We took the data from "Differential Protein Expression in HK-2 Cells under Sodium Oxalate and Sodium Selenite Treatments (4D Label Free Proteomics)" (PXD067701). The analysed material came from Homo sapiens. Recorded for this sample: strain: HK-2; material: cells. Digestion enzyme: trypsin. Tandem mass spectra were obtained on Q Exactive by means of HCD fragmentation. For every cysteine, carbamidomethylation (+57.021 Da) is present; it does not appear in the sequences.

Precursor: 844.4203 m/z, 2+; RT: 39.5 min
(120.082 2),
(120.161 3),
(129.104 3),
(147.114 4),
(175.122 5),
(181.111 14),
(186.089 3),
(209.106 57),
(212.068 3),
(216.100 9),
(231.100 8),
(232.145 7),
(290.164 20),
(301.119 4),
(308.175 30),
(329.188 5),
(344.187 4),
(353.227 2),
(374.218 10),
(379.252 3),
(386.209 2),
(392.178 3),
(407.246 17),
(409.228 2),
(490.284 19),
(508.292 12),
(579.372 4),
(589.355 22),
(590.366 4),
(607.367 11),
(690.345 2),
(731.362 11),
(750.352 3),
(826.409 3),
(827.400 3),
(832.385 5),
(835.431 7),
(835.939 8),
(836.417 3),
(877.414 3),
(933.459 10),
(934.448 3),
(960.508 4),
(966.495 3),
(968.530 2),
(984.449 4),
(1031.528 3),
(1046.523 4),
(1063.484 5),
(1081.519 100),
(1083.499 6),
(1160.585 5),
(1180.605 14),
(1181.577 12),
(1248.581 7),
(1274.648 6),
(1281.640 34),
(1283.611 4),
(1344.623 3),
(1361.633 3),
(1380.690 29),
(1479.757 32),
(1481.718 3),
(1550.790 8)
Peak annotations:
y1	175.12
b2	186.09
y2	232.15
b3	301.12
y3	392.18
y6	731.36
y8	933.46
y10	1160.59
y11	1274.65
Best match: GQDINNLTTPLECGR 0.90
Modified residues: only the fixed ones
Theoretical neutral mass: 1686.7995 Da
Error: +15.7 ppm
Share of listed intensity explained: 8%
Cleavages seen: 9 of 14
Organism: Homo sapiens
Measured neutral mass: 1686.826 Da
Residues whose order the peaks leave open: G1-Q2, N6-L7, P10-E12